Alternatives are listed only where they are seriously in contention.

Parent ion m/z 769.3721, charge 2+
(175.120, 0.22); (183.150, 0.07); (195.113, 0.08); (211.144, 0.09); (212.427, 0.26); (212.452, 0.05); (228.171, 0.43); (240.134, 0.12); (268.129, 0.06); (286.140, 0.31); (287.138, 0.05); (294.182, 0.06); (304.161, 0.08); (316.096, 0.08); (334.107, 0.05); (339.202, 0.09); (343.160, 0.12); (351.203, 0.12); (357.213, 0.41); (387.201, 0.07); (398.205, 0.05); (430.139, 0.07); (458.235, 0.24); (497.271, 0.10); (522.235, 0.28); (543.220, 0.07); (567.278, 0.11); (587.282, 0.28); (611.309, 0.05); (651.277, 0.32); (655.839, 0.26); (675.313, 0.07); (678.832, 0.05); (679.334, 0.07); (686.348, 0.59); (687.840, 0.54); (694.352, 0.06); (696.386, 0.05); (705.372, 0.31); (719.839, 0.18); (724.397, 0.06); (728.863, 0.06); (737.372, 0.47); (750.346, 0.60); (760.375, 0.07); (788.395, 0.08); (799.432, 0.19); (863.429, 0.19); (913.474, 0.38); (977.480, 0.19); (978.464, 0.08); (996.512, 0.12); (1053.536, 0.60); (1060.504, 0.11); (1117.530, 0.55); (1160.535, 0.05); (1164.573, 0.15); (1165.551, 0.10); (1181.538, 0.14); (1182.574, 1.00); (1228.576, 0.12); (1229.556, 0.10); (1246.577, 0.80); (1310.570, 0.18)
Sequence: VKEGM(+15.99)NIVEAM(+15.99)ER [secure]
Elemental formula: C62H108N18O23S2; Error: +1.3 ppm; Precursor neutral mass: 1536.730 Da
Annotation: 175.12 [y1] | 304.16 [y2] | 522.24 [y4] | 651.28 [y5] | 750.35 [y6] | 863.43 [y7] | 977.48 [y8] | 1181.54 [y10] | 1310.57 [y11] | 719.84 [y12++] | 228.17 [b2] | 357.21 [b3] | 675.31 [b6] | 788.40 [b7] | 287.14 [y2-NH3] | 387.20 [y3-CH4SO] | 458.24 [y4-CH4SO] | 587.28 [y5-CH4SO] | 686.35 [y6-CH4SO] | 799.43 [y7-CH4SO] | 913.47 [y8-CH4SO] | 1060.50 [y9-CH4SO] | 1117.53 [y10-CH4SO] | 1246.58 [y11-CH4SO] | 687.84 [y12-CH4SO++] | 211.14 [b2-NH3] | 339.20 [b3-H2O] | 497.27 [b5-CH4SO] | 724.40 [b7-CH4SO] | 737.37 [parent-CH4SO++] | 760.38 [parent-H2O++] | 316.10 [int. EGM(+15.99)-H2O] | 334.11 [int. EGM(+15.99)]

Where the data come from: organism=Homo sapiens. Conditions of this sample: strain: A549; material: cells; extract: streptavidin pull-down of biotinylated proteins. Protease for the digest: trypsin. Spectra were acquired by HCD fragmentation; the instrument was Q Exactive HF.